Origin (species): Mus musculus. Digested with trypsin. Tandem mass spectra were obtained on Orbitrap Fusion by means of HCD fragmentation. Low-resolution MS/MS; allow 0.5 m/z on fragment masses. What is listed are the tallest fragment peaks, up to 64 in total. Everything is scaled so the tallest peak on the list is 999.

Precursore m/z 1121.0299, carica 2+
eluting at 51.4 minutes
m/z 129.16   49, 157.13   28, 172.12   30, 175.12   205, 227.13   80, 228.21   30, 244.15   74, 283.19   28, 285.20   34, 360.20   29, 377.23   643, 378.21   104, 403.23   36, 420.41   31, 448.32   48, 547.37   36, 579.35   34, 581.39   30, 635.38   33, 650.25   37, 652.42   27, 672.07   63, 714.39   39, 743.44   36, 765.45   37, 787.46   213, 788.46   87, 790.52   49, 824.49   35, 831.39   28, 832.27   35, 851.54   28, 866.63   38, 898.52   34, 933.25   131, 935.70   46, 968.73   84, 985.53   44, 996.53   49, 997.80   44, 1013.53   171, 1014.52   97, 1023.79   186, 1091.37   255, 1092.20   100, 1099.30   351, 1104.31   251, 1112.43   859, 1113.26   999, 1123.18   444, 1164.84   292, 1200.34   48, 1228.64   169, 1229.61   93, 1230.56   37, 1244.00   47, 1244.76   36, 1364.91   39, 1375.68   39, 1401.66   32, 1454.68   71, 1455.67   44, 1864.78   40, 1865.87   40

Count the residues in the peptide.
Peptide length = 20 residues.

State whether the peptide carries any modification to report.
None to report.

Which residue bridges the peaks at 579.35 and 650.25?
The two peaks differ by 70.90; this matches alanine (A), residue mass 71.04.

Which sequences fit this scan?
SRGFGFITFTNPEHASDAMR
ID confidence: 99%

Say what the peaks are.
y1 = 175.12 | y3 = 377.23 | y5 = 579.35 | y6 = 650.25 | y7 = 787.46 | y12 = 1375.68 | b2 = 244.15 | b4 = 448.32 | b6 = 652.42 | b7 = 765.45 | b8 = 866.63 | b13 = 1454.68 | b17 = 1864.78 | b17++ = 933.25 | b18++ = 968.73 | y1-H2O = 157.13 | y3-NH3 = 360.20 | y8-H2O = 898.52 | b2-NH3 = 227.13 | b3-H2O = 283.19 | b6-NH3 = 635.38 | a9 = 985.53 | b9 or y9 = 1013.53 | b11 or y11 = 1228.64 | prec-H2O++ = 1112.43 | y3 M+1 = 378.21 | y7 M+1 = 788.46 | b13 M+1 = 1455.67 | b17 M+1 = 1865.87

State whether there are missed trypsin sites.
Missed cleavages: 1; C-terminal to R2.

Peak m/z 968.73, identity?
The annotation at m/z 968.73 is b18++, which stands for the first 18 residues (SRGFGFITFTNPEHASDA), charge 2+.